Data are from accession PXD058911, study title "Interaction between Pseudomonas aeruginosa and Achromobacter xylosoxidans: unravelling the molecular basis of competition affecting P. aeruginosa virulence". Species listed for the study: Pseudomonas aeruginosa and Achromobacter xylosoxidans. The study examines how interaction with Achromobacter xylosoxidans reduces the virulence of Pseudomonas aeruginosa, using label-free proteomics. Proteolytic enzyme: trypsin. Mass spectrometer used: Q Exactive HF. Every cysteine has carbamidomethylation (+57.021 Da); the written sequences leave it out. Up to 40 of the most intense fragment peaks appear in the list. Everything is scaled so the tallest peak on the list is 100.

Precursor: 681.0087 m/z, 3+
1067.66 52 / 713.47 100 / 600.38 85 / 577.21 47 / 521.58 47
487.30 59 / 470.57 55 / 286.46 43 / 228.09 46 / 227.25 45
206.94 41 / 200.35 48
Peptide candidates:
1) IM(ox)ETADSFGCSLIIAGIAR - 60%
2) something unlisted - 40%
Ions assigned:
487.30 y5
600.38 y6
713.47 y7